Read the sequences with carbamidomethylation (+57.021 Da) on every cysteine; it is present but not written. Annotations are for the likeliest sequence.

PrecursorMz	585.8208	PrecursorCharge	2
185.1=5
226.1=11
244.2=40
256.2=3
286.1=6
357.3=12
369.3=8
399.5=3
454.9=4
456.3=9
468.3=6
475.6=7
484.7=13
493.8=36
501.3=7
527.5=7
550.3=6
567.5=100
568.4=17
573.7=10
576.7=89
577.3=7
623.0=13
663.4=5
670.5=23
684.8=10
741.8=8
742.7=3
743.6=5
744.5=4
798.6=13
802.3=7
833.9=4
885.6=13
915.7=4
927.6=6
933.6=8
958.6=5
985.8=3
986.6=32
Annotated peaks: 256.2 y2 +AR(+10); 369.3 y3 +L; 468.3 y4 +V; 670.5 y6 +SD; 798.6 y7 +Q; 885.6 y8 +S; 986.6 y9 +T; 493.8 y9^2+; 286.1 b3 +AIT; 501.3 b5 +SQ; 915.7 b9; 958.6 a10; 576.7 p-H2O^2+
Rank 1: AITSQSDVLAR(+10)
ID confidence: 0.99
Modified residues: a heavy SILAC label on R11; Formula: C42[13C]6H85N11[15N]4O18; Monoisotopic mass: 1169.6280 Da; Bond coverage: 7 of 10; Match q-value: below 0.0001; Protein: Uncharacterized protein (NWMN_0271, A0A0H3K9E4); Location: 193-203

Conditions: This one is from Staphylococcus aureus subsp. aureus str. Newman. The digesting enzyme was trypsin. Fragment m/z values are accurate only to about 0.5.